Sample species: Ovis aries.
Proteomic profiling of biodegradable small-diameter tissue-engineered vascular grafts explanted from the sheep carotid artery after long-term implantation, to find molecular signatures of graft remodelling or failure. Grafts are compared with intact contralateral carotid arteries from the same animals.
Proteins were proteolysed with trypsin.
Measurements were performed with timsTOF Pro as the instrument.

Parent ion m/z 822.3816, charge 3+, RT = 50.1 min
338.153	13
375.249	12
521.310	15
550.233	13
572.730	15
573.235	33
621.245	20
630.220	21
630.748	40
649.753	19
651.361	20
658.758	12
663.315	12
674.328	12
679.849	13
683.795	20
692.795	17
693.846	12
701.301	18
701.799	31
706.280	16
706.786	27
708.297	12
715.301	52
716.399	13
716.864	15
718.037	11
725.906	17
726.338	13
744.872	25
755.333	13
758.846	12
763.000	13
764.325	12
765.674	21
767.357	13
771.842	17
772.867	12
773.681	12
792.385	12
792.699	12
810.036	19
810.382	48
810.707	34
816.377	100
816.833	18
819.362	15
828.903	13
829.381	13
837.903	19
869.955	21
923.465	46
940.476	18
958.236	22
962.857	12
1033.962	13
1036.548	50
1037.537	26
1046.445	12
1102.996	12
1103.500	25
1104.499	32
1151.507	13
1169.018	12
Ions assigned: y4 (521.31), b10^2 (572.73), b11-18^2 (621.25), b12-18^2 (649.75), b12^2 (658.76), b13-17^2 (706.79), b13^2 (715.30), y12-18^2 (716.40), y12-17^2 (716.86), b14^2 (771.84), y6-18 (792.39), y6 (810.38), precursor-18^3 (816.38), y7 (923.47), y17^2 (1033.96), y8 (1036.55), b18^2 (1046.45), b19^2 (1103.00), b19^2 isotope (1103.50), b20-17^2 (1151.51)
Best match: IGNNFM(ox)DGLKDGIILC(cam)EFINK and a calcium ion in place of two protons (+37.947 Da), position not fixed by the fragments (about even, 40%)
Observed mass: 2464.123 Da